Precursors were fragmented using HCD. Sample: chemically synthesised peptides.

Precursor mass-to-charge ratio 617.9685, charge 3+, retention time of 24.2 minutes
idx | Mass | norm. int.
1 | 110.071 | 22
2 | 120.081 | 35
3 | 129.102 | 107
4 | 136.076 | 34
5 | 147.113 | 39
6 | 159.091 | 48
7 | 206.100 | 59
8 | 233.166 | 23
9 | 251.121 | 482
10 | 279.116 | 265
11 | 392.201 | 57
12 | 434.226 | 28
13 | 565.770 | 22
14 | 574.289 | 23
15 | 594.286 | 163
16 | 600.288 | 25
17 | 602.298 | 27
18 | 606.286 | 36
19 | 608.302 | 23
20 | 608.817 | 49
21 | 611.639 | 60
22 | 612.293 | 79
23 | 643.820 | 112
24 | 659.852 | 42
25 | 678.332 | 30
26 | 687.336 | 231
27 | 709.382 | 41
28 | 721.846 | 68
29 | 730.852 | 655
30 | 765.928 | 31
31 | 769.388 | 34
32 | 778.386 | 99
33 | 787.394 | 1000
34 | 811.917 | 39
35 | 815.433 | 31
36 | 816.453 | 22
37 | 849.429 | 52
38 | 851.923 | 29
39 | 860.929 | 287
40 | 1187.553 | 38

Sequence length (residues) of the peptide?
Residue count: 18.

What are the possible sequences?
MFLSSVGSGHGETKASEK (99%)

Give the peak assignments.
y(16)²⁺	787.394
y(15)²⁺	730.852
a(2)	251.121
y(17)²⁺	860.929
b(2)	279.116
y(14)²⁺	687.336
y(12)²⁺	594.286
y(13)²⁺	643.820
y(1)-H2O	129.102
y(16)-H2O²⁺	778.386
precursor-NH3³⁺	612.293
y(15)-H2O²⁺	721.846
b(3)	392.201
y(8)	849.429
y(1)	147.113
imm(F)	120.081
y(14)-H2O²⁺	678.332
y(17)-H2O²⁺	851.923
y(4)	434.226
y(17)³⁺	574.289
y(11)²⁺	565.770
imm(H)	110.071